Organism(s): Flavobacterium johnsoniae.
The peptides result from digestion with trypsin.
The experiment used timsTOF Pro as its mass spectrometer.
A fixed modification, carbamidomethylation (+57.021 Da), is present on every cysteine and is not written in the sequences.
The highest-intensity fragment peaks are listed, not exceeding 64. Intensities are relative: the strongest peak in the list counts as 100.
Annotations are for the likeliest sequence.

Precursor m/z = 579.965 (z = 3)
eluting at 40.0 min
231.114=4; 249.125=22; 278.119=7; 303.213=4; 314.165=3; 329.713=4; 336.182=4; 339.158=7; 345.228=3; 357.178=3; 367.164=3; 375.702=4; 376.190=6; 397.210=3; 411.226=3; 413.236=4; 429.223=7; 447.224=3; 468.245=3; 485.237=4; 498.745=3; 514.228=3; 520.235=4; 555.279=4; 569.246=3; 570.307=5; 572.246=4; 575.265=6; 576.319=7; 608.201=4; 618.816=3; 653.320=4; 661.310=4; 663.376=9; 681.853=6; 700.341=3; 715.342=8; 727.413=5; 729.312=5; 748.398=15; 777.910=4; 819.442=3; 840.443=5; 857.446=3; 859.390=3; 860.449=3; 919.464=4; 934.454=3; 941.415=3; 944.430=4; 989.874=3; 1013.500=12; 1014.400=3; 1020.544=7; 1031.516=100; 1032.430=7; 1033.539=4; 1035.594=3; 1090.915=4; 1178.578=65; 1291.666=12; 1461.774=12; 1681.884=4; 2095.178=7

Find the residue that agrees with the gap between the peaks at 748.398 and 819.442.
Gap of 71.044 observed, consistent with residue mass 71.037 for alanine (A).

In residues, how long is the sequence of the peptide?
A total of 16 residues.

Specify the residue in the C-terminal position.
Arginine, R.

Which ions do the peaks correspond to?
303.213 is y2; 576.319 is y5; 748.398 is y7; 819.442 is y8; 934.454 is y9; 1031.516 is y10; 1178.578 is y11; 1291.666 is y12; 681.853 is y13++; 1461.774 is y14; 376.190 is b3; 447.224 is b4; 919.464 is b8; 1013.500 is y10-H2O; 249.125 is a2

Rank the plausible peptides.
EFVALFPDATATGDKR
ID confidence: confident, 99%

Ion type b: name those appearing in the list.
b3, b4 and b8.

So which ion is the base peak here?
For m/z 1031.516, the assignment is y10: the last 10 residues (PDATATGDKR), charge 1+.

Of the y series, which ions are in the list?
y2, y5, y7, y8, y9, y10, y11, y12, y13 and y14.